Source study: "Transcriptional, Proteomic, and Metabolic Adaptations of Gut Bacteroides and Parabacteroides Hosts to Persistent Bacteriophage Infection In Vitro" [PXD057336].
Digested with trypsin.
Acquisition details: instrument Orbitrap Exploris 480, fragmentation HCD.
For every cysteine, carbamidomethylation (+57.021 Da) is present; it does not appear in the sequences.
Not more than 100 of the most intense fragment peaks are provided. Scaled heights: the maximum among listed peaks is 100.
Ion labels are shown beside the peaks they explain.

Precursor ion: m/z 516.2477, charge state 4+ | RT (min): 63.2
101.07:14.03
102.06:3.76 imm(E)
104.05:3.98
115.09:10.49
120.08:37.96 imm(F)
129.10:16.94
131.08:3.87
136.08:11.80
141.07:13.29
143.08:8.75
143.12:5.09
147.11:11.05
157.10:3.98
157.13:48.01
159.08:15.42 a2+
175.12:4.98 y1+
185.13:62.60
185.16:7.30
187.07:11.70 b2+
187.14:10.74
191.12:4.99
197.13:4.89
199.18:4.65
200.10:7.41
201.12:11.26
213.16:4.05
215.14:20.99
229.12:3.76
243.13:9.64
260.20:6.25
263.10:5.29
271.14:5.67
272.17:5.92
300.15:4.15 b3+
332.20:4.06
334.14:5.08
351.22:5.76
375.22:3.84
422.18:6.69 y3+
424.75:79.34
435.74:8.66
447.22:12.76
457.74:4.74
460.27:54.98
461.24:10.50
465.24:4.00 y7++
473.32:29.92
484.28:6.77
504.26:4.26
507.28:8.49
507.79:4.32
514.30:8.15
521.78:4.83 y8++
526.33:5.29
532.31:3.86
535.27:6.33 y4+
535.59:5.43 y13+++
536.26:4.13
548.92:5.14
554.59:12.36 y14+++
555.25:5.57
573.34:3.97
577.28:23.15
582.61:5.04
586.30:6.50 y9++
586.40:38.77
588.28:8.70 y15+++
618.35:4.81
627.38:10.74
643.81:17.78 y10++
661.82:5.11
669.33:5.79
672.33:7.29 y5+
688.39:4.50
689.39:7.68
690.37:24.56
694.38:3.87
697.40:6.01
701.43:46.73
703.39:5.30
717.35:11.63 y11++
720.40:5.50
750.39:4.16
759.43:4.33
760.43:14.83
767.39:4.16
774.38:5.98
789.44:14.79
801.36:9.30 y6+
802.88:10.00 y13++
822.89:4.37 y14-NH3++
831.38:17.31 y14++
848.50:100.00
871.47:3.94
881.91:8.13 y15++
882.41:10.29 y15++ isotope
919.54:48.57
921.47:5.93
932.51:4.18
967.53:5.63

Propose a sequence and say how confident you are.
  ADLTGGNFDELKEHICSR	99%
Further peaks fit a co-eluting peptide: IAFDLGLRK [z=2] - y1+ 147.11, b2+ 185.13, b3+ 332.20, b4+ 447.22, y4+ 473.32, y5+ 586.40, y6+ 701.43, y7+ 848.50, y8+ 919.54